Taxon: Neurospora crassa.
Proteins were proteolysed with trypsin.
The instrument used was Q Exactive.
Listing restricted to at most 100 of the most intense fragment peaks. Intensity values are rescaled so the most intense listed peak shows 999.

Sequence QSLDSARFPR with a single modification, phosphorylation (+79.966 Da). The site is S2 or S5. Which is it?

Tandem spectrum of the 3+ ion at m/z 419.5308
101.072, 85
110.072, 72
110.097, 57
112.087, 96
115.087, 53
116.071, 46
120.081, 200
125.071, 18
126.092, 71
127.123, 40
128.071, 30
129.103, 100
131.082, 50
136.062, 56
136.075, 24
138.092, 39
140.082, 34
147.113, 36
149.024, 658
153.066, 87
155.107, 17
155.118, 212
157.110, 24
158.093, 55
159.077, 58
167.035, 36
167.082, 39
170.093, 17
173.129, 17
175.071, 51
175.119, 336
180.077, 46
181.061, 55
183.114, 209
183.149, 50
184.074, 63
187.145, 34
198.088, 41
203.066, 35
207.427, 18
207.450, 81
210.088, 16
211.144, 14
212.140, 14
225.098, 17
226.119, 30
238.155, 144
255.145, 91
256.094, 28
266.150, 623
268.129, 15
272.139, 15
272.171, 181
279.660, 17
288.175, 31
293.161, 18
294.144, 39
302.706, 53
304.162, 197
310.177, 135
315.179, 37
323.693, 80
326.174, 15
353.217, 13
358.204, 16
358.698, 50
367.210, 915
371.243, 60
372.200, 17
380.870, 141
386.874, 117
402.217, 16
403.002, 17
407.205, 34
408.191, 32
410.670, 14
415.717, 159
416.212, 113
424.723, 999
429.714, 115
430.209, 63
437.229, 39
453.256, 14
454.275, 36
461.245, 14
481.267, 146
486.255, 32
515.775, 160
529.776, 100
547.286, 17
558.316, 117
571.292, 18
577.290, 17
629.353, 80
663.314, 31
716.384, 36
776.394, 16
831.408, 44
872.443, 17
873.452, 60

It sits on S2: QS(ph)LDSARFPR. It is S2, and not S5, that fits y6 2+ at 367.210, y7 2+ at 424.723 and y8 2+ at 481.267.

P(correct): 0.99
Marked peaks: 424.723 -> y7 2+, 367.210 -> y6 2+, 175.119 -> y1, 120.081 -> imm F, 272.171 -> y2, 515.775 -> y9-H3PO4 2+, 415.717 -> y7-H2O 2+, 481.267 -> y8 2+, 386.874 -> precursor-H3PO4 3+, 558.316 -> y4-NH3, 416.212 -> y7-NH3 2+, 112.087 -> imm R-NH3, 255.145 -> y2-NH3, 101.072 -> a1, 323.693 -> y5 2+, 629.353 -> y5-NH3, 159.077 -> int(SA), 158.093 -> y1-NH3, 175.071 -> int(DS-CO), 358.698 -> y6-NH3 2+, 131.082 -> int(SA-CO), 831.408 -> y7-NH3, 198.088 -> b2-H3PO4, 315.179 -> y5-NH3 2+, 716.384 -> y6-NH3, 203.066 -> int(DS), 288.175 -> y4 2+, 157.110 -> y1-H2O, 279.660 -> y4-NH3 2+, 358.204 -> y6-H2O 2+, 402.217 -> y3-NH3, 410.670 -> b7-H2O 2+